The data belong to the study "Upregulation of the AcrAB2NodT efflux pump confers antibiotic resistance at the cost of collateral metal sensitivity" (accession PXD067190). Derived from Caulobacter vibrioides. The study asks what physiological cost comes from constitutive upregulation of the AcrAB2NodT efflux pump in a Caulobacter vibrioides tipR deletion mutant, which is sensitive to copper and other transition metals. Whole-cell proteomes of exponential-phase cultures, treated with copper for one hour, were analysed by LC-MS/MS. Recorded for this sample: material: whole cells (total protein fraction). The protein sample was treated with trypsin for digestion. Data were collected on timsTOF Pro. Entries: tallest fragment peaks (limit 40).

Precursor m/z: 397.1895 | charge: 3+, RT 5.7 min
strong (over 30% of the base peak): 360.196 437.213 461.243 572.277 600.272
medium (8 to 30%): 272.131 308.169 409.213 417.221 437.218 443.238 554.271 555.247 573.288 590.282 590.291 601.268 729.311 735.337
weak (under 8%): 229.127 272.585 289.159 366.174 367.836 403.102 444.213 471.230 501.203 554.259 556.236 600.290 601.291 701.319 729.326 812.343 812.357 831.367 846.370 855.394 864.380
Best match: AHVEYETANR
Certainty: high
Other candidates: -
Modified residues: none; Molecular formula: C50H76N16O18; Calculated monoisotopic mass: 1188.5523 Da; Mass error: -4.8 ppm; Backbone bonds with an ion: 6 of 9; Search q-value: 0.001; Organism: Caulobacter vibrioides; Peptide ends: one end was not made by the enzyme; Order not fixed by the main ion series: A1-V3, N9-R10
Annotated peaks:
mz,ion
272.131,y2-NH3+
289.159,y2+
308.169,b3+
360.196,y3+
366.174,int. HVE
437.213,b4+
443.238,y4-H2O+
444.213,y4-NH3+
461.243,y4+
572.277,y5-H2O+
590.291,y5+
600.272,b5+
701.319,a6+
729.311,b6+
735.337,y6-H2O+
812.357,b7-H2O+
864.380,y7-H2O+